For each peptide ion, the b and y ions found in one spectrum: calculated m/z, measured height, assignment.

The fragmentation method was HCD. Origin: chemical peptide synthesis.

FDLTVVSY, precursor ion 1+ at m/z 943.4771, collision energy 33
182.081 7 y1
263.103 100 b2
269.113 23 y2
368.182 5 y3
376.187 41 b3
477.234 66 b4
576.303 32 b5
675.371 5 b6

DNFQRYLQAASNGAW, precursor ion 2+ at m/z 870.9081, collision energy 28
205.097 65 y1
230.077 13 b2
276.134 26 y2
333.156 11 y3
377.146 4 b3
447.199 6 y4
469.230 2 b7²⁺
505.204 1 b4
533.259 14 b8²⁺
534.231 16 y5
568.778 29 b9²⁺
604.296 12 b10²⁺
605.268 10 y6
618.810 2 y11²⁺
647.812 6 b11²⁺
661.305 13 b5
676.305 9 y7
704.834 3 b12²⁺
733.345 100 b13²⁺
768.863 3 b14²⁺
804.363 6 y8
824.369 11 b6
917.448 1 y9
937.453 38 b7
1065.511 49 b8
1136.548 37 b9
1207.585 58 b10
1236.612 4 y11
1294.617 18 b11
1364.671 2 y12
1408.660 13 b12
1465.682 8 b13
1536.719 13 b14

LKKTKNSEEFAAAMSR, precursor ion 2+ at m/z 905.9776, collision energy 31
175.119 45 y1
242.186 38 b2
262.151 7 y2
370.281 21 b3
393.191 8 y3
464.229 20 y4
471.329 24 b4
535.266 11 y5
599.424 20 b5
606.303 15 y6
670.817 10 y12²⁺
709.886 4 b13²⁺
713.467 8 b6
721.341 12 y13²⁺
753.371 23 y7
785.388 100 y14²⁺
800.499 6 b7
849.436 32 y15²⁺
882.414 21 y8
1011.456 21 y9
1098.488 38 y10
1212.531 80 y11
1340.626 33 y12
1441.674 56 y13
1569.769 9 y14
1636.836 8 b15

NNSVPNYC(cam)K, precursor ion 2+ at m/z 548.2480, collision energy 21
147.113 2 y1
229.093 25 b2
307.143 2 y2
316.125 10 b3
341.155 4 y5²⁺
390.689 1 y6²⁺
415.194 11 b4
470.207 2 y3
491.227 3 y8²⁺
584.250 2 y4
681.302 100 y5
780.371 16 y6
867.403 31 y7

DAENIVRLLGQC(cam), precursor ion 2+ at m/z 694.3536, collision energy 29
179.048 100 y1
187.071 21 b2
307.107 11 y2
316.114 14 b3
364.129 39 y3
399.709 6 b7²⁺
430.157 23 b4
456.251 2 b8²⁺
477.213 9 y4
512.793 1 b9²⁺
543.241 16 b5
590.297 4 y5
642.309 3 b6
746.398 25 y6
798.410 12 b7
845.466 46 y7
911.495 14 b8
958.550 10 y8
1024.579 53 b9
1072.593 14 y9
1081.600 12 b10
1201.636 2 y10
1209.659 15 b11

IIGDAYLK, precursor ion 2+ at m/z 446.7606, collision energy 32
147.113 11 y1
227.175 12 b2
260.197 29 y2
423.260 12 y3
494.297 26 y4
609.324 4 y5
633.324 2 b6
666.346 100 y6
779.430 34 y7

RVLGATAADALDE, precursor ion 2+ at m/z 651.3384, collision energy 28
148.060 21 y1
256.177 3 b2
263.087 75 y2
335.206 9 b7²⁺
369.261 9 b3
370.724 16 b8²⁺
376.171 13 y3
426.282 4 b4
428.238 62 b9²⁺
463.756 42 b10²⁺
497.319 16 b5
520.298 7 b11²⁺
562.235 2 y5
577.812 4 b12²⁺
598.367 16 b6
669.404 26 b7
740.441 23 b8
855.468 56 b9
926.505 100 b10
1039.589 70 b11
1154.616 15 b12

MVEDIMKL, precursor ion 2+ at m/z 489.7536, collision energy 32
132.102 53 y1
231.116 55 b2
260.197 90 y2
360.159 12 b3
391.237 40 y3
475.186 26 b4
504.321 16 y4
588.270 12 b5
619.348 27 y5
748.391 100 y6
847.459 50 y7

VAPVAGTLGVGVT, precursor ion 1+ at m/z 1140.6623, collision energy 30
268.166 85 b3
367.234 26 b4
438.271 36 b5
495.293 32 b6
545.329 13 y6
596.340 93 b7
709.424 31 b8
766.446 100 b9
865.514 31 b10
922.536 34 b11
970.557 48 y11
1021.604 9 b12

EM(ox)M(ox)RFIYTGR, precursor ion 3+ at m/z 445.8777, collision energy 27
175.119 3 y1
232.140 7 y2
248.629 6 y4²⁺
333.188 35 y3
364.149 3 b5²⁺
456.756 7 y7²⁺
496.251 100 y4
530.274 16 y8²⁺
603.792 4 y9²⁺
609.336 10 y5
727.290 2 b5
756.404 2 y6
840.374 1 b6

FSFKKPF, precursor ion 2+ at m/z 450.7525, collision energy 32
166.086 7 y1
235.108 41 b2
260.168 3 y4²⁺
263.139 100 y2
333.702 31 y5²⁺
368.213 8 b6²⁺
377.218 96 y6²⁺
391.234 55 y3
510.271 4 b4
519.329 42 y4
638.366 9 b5
666.397 26 y5
735.419 5 b6
753.429 33 y6

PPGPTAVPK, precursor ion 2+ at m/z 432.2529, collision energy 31
147.113 14 y1
195.113 3 b2
244.166 100 y2
252.134 6 b3
306.689 8 y6²⁺
343.234 4 y3
383.727 53 y8²⁺
414.271 2 y4
450.235 3 b5
515.319 2 y5
521.272 40 b6
612.372 9 y6
620.340 70 b7
669.393 17 y7
766.446 26 y8